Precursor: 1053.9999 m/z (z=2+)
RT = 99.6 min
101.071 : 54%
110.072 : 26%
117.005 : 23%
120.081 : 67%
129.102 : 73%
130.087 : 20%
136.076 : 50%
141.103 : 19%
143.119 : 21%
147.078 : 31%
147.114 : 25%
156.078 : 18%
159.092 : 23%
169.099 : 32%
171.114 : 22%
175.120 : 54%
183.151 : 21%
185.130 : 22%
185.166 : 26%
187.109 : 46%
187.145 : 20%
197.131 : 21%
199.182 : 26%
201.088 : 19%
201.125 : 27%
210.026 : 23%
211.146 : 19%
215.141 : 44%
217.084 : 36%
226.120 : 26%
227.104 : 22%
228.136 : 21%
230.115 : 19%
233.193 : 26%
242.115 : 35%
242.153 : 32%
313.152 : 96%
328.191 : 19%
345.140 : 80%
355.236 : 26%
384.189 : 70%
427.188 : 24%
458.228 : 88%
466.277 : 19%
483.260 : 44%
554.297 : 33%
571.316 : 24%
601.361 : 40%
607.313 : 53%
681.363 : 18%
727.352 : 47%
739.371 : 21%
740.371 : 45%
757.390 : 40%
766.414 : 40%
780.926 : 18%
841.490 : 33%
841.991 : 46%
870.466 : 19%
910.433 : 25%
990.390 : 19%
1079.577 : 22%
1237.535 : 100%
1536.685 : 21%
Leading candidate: SEQLIWLPEGSEMPFDTK [0.90]
Modified residues: none
Theoretical neutral mass: 2105.9980 Da
Error: -6.0 ppm
Backbone bonds with an ion: 8 of 17
Stretches of unproven order: S1-E2, P8-M13, P14-T17
Labelled peaks:
- y1, 147.114
- y5, 607.313
- y11, 1237.535
- y13, 1536.685
- b2, 217.084
- b3, 345.140
- b4, 458.228
- b5, 571.316
- b6, 757.390
- b7, 870.466
- y1-18, 129.102
- y1-17, 130.087
- b6-18, 739.371
- b6-17, 740.371
- int(QLI), 355.236
- Q immonium, 101.071
- F immonium, 120.081
- W immonium, 159.092

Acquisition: The analysed material came from Marchantia polymorpha. Peptides were produced with trypsin as the protease. Fragment spectra were generated by HCD and measured on Q Exactive.